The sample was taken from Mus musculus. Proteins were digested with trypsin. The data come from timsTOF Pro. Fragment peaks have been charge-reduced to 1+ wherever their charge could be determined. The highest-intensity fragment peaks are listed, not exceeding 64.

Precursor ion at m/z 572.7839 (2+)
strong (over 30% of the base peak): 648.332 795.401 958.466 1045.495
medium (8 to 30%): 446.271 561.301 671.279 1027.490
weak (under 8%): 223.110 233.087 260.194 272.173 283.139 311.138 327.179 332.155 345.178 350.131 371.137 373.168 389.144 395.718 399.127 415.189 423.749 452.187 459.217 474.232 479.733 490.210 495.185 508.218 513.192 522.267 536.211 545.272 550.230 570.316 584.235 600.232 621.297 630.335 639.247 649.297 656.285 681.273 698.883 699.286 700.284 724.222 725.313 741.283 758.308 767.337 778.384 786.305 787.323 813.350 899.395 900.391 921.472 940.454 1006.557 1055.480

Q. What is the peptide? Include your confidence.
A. VSYFSDWIK
Probability: 0.99

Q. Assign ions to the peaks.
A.
mz,ion
795.401,y_6
958.466,y_7
1045.495,y_8
648.332,y_5
446.271,y_3
561.301,y_4
1027.490,y_8-H2O
332.155,b_3-H2O
940.454,y_7-H2O
350.131,FSD internal
513.192,YFSD internal
536.211,FSDW internal
389.144,SDW internal
260.194,y_2
699.286,b_6
479.733,y_7^2+
681.273,b_6-H2O
311.138,YF internal
630.335,y_5-H2O
778.384,y_6-NH3

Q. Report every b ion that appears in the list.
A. b6.

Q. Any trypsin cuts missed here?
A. No missed sites.